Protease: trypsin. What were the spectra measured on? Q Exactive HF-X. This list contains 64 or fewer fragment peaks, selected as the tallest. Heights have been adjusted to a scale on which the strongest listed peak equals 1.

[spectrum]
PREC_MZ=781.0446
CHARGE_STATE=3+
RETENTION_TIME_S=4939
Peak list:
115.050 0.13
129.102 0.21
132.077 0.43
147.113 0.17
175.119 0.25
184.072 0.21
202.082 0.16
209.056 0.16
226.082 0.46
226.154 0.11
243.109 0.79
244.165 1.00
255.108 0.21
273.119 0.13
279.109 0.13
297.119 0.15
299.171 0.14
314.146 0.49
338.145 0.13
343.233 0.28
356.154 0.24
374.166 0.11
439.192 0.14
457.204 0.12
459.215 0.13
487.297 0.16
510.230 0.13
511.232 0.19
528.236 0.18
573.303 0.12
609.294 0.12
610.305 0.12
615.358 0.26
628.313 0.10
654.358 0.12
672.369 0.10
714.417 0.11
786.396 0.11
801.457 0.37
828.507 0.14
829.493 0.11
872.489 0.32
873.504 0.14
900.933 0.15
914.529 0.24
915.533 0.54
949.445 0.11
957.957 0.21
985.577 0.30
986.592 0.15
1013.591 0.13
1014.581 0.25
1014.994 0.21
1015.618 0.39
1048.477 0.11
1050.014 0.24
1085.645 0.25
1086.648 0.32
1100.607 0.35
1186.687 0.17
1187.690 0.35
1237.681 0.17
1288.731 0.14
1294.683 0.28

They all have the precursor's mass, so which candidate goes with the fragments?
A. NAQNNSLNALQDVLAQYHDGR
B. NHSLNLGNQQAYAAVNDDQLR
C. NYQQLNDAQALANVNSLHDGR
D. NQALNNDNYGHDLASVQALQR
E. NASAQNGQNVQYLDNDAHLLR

Select D (NQALNNDNYGHDLASVQALQR). Compare the matched b and y ions: 2 for A, 1 for B, 1 for C, 16 for D and 2 for E.

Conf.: confident, 99%
Ions assigned: 175.119 [y_1], 487.297 [y_4], 615.358 [y_5], 714.417 [y_6], 801.457 [y_7], 872.489 [y_8], 985.577 [y_9], 1100.607 [y_10], 1237.681 [y_11], 1294.683 [y_12], 786.396 [y_14++], 900.933 [y_16++], 957.957 [y_17++], 1050.014 [y_19++], 243.109 [b_2], 314.146 [b_3], 949.445 [y_17-NH3++], 226.082 [b_2-NH3], 297.119 [b_3-NH3], 299.171 [internal ALN], 457.204 [internal LNND]